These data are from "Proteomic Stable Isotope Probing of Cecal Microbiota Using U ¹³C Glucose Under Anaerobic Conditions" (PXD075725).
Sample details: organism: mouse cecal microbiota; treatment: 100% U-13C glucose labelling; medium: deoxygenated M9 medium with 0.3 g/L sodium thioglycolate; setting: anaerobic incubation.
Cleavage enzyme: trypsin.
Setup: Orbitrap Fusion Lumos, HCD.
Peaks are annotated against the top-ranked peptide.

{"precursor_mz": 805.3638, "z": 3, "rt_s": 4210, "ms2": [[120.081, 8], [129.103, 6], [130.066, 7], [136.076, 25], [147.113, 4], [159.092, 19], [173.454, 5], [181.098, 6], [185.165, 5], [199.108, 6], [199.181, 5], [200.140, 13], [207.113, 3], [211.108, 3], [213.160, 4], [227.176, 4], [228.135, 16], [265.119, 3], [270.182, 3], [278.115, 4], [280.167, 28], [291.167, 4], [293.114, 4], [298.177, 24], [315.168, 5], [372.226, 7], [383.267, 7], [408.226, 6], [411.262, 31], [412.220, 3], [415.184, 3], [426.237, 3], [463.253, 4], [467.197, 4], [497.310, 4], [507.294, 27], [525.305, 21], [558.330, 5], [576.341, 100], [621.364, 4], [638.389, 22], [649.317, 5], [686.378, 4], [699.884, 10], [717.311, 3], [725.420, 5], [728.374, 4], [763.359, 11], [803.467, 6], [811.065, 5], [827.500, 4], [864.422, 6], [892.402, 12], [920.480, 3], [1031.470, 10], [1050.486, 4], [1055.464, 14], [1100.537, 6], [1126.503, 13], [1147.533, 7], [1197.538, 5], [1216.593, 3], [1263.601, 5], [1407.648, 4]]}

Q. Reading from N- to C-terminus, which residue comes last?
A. Lysine, symbol K.

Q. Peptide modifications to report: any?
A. Negative.

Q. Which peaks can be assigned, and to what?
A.
147.113 → y1
291.167 → y3
463.253 → y5
649.317 → y7
763.359 → y8
892.402 → y9
1055.464 → y10
1126.503 → y11
1197.538 → y12
228.135 → b2
315.168 → b3
412.220 → b4
525.305 → b5
1031.470 → b9
129.103 → y1-18
211.108 → b2-17
507.294 → b5-18
200.140 → a2
497.310 → a5
280.167 → internal-SPI-18
298.177 → internal-SPI
426.237 → internal-QSPI
717.311 → internal-PIEDFD
120.081 → imm(F)
136.076 → imm(Y)
159.092 → imm(W)

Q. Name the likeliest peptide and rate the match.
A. VQSPIEDFDWAAYENGETAGSK
Probability: 99%
Other possibilities: nothing close

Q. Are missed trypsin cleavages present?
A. It has none.